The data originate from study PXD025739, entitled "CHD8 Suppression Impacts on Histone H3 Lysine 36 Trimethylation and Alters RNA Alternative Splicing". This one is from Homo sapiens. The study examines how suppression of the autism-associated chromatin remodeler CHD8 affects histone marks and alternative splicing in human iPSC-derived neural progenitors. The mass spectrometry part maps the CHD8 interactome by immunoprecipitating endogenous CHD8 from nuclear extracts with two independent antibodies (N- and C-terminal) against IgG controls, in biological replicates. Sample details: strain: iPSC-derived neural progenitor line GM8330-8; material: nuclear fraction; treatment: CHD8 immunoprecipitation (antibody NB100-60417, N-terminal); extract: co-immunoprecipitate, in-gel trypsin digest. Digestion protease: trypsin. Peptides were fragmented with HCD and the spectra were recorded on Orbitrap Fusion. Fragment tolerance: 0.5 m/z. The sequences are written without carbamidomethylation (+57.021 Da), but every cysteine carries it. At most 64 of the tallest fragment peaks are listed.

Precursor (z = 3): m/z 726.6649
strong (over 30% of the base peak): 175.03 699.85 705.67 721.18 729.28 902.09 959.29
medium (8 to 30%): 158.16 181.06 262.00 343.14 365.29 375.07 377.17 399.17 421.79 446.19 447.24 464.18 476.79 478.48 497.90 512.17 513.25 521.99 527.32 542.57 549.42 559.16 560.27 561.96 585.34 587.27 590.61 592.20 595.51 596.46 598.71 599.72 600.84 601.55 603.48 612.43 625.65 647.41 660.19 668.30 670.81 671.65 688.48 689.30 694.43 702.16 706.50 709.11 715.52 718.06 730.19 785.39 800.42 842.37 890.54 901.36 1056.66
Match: NM[+15.9949]DPLNDNVATLLHQSSDR + a sodium ion in place of a proton (+21.982 Da) (site open)
P(correct): 90%
Organism: Homo sapiens
Precursor neutral mass: 2176.973 Da
Explained peaks: 175.03 y1, 729.28 y6, 959.29 y17(2+), 446.19 y4-H2O, 365.29 y6(2+), 592.20 y5, 901.36 b16(2+), 730.19 y6 iso1, 890.54 y16(2+), 464.18 y4, 262.00 b2, 842.37 y7, 377.17 y3, 421.79 y7(2+), 399.17 b3, 670.81 y12(2+), 561.96 b10(2+) or y15(3+), 447.24 y4-H2O iso1, 612.43 b11(2+)